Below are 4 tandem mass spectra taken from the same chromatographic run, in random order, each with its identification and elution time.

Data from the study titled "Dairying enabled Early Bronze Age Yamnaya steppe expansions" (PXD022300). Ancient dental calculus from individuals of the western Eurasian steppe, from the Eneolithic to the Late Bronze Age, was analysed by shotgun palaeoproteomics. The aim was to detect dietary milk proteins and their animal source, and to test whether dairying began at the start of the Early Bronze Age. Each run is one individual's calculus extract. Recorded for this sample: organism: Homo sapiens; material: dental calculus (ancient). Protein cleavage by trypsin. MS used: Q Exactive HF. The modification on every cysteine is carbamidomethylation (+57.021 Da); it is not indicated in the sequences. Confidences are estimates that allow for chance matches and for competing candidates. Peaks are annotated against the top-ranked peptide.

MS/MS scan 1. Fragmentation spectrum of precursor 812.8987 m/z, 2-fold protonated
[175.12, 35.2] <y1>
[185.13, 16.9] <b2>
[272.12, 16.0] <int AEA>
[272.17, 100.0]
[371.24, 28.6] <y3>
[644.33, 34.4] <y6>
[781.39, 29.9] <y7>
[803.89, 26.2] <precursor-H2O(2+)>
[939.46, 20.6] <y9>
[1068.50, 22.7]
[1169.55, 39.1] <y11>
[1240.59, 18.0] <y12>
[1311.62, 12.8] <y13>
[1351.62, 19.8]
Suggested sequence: LAEAATESAHSGQ(+0.98)PVR [strong]
Eluted at 16.1 min

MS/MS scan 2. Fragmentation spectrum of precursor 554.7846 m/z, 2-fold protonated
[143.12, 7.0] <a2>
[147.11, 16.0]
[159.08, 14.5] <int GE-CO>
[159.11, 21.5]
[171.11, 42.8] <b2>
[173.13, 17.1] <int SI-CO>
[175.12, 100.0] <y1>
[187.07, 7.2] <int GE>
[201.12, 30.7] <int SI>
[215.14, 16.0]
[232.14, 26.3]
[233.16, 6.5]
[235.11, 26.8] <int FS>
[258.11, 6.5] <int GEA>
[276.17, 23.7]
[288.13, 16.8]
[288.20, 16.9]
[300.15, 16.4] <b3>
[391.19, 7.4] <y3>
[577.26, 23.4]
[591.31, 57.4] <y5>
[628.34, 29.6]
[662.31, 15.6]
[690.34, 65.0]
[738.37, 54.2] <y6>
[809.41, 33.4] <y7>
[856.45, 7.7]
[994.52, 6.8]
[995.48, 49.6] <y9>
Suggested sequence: LGEAFSISQ(+0.98)R [very strong]
Eluted at 38.1 min

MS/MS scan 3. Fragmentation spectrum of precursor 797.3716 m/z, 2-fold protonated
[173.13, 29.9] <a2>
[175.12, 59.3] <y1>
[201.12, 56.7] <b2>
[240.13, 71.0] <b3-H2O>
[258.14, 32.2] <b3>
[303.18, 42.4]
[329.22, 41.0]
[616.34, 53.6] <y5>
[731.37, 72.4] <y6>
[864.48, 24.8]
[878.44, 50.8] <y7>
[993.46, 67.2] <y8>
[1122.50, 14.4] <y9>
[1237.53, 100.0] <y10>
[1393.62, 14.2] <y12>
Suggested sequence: VTGVN(+0.98)EDFN(+0.98)QALER [strong]
Eluted at 36.7 min

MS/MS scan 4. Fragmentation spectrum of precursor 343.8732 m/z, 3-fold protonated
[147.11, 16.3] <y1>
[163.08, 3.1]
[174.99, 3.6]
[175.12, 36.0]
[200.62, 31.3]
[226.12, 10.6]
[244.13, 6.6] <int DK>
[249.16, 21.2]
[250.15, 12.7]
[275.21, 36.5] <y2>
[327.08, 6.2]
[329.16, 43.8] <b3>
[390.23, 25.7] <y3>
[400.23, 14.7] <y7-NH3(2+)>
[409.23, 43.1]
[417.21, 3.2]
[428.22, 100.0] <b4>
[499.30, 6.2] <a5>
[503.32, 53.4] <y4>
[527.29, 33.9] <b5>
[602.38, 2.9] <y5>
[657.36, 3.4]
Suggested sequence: GRN(+0.98)VVLDKK [very strong]
Eluted at 13.5 min